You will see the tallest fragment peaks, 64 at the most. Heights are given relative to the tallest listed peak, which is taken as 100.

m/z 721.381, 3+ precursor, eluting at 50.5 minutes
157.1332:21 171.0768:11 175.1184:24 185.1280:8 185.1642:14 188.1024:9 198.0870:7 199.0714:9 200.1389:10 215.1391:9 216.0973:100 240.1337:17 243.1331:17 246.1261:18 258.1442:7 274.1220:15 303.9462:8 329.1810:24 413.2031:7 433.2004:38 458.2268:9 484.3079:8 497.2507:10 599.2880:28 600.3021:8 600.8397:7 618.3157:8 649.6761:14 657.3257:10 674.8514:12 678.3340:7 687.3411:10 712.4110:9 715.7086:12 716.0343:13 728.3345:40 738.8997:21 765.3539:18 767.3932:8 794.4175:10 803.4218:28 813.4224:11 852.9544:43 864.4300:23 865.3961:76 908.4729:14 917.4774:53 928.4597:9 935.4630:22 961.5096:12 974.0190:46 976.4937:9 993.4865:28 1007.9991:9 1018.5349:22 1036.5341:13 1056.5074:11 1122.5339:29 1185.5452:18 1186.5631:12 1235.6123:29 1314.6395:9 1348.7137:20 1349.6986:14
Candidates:
1) TNLEVEKLLEKHEYNFR: very strong, 99%
Mods: none
Calculated monoisotopic mass: 2161.1168 Da
Matched intensity: 64%
Bonds covered: 13 of 16
Matched peaks: y1 (175.12), a2 (188.10), b2-H2O (198.09), b2-NH3 (199.07), int LE-CO (215.14), b2 (216.10), int EK-H2O (240.13), int LE (243.13), int EK (258.14), b3 (329.18), y6²⁺ (433.20), b4 (458.23), y7²⁺ (497.25), y4 (599.29), y9²⁺ (618.32), y10²⁺ (674.85), parent-NH3³⁺ (715.71), y5 (728.33), y11²⁺ (738.90), y12-H2O²⁺ (794.42), y12²⁺ (803.42), y13²⁺ (852.95), y6 (865.40), y14-H2O²⁺ (908.47), y14²⁺ (917.48), y15²⁺ (974.02), y7 (993.49), y8 (1122.53), y9 (1235.61)
Another precursor seems to contribute: VLDRPGPPEGPLAVSDVTSEK/3 at m/z 721.71, with y6 (678.33), y8 (864.43), y9 (935.46), b9 (961.51), b10 (1018.53)

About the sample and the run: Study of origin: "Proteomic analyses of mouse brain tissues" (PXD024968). Material from Mus musculus was analysed. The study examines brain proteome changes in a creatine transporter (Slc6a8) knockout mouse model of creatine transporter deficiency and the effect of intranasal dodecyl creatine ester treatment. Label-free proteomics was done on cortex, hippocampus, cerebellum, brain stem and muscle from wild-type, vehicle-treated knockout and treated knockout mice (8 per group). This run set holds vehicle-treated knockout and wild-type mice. The protease here was trypsin. Data were collected with HCD fragmentation on Q Exactive HF.